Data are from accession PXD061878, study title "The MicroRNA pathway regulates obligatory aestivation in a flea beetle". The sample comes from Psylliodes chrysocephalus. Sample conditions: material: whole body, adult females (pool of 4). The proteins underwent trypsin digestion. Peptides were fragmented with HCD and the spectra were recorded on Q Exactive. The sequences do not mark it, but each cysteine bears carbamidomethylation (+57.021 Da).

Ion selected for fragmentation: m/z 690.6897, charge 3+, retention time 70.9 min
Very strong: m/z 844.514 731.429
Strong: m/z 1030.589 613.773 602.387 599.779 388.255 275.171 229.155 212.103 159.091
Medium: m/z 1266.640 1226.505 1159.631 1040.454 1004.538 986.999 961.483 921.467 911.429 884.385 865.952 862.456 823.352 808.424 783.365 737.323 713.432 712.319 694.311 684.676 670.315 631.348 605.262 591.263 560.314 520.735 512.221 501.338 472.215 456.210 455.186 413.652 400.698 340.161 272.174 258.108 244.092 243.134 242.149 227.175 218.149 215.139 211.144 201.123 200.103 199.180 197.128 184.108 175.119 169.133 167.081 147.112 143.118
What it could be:
  PNQDKEAQEWIETILGAK - high, 99%
Modified residues: none | Molecular formula: C91H144N24O31 | Monoisotopic mass: 2069.0429 Da | Error: +2.1 ppm | Intensity explained: 74% | Bond coverage: 16 of 17 | Protein's organism: Psylliodes chrysocephalus | Measured neutral mass: 2069.047 Da | Termini: one end was not made by the enzyme | Residues the ladder does not order: K5-E6
Annotated peaks:
y1: 147.112
imm W: 159.091
a2: 184.108
internal TI-H2O: 197.128
internal IL-CO: 199.180
internal AQ: 200.103
y2-NH3: 201.123
b2: 212.103
internal TI: 215.139
y2: 218.149
internal IL: 227.175
internal LGA: 242.149
internal IE: 243.134
internal QD: 244.092
internal QE: 258.108
y3: 275.171
b3: 340.161
y4: 388.255
b4: 455.186
b8^2+: 456.210
y5: 501.338
b9-NH3^2+: 512.221
b9^2+: 520.735
y6: 602.387
b10-NH3^2+: 605.262
b10^2+: 613.773
b11^2+: 670.315
precursor-H2O^3+: 684.676
b6-H2O: 694.311
b6: 712.319
y7: 731.429
b7: 783.365
y8: 844.514
y15^2+: 865.952
b8: 911.429
y16-NH3^2+: 921.467
y17^2+: 986.999
y9: 1030.589
b9: 1040.454
y10: 1159.631